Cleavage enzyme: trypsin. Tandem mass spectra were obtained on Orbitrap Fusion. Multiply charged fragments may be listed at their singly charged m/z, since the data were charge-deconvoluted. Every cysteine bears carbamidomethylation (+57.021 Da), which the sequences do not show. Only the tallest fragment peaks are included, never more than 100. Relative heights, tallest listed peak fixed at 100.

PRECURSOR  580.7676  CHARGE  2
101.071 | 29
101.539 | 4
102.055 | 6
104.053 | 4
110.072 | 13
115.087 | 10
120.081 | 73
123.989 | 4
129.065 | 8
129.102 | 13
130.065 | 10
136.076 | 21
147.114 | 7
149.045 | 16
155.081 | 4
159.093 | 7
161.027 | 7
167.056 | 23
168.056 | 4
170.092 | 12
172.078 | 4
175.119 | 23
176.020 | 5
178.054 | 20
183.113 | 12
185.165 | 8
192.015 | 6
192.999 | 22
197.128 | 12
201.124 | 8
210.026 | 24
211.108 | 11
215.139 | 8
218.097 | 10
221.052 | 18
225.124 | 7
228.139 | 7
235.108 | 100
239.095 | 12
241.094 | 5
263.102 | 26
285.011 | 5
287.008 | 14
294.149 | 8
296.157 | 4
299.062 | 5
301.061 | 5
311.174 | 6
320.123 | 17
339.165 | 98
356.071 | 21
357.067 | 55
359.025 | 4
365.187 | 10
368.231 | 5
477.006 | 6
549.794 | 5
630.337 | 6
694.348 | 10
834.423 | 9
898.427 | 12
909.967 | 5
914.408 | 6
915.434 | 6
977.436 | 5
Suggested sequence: DFGFTDIAM[Oxidation]K
Assignment confidence: 99%
Modifications: oxidation on M9
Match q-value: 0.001
Observed mass: 1159.521 Da
Order not shown by the fragments: D1-F2, T5-I7
Assignments:
- 147.114: y1
- 294.149: y2
- 365.187: y3
- 694.348: y6
- 898.427: y8
- 263.102: b2
- 320.123: b3
- 129.102: y1-H2O
- 339.165: y6-NH3++
- 235.108: a2
- 104.053: immonium M
- 120.081: immonium F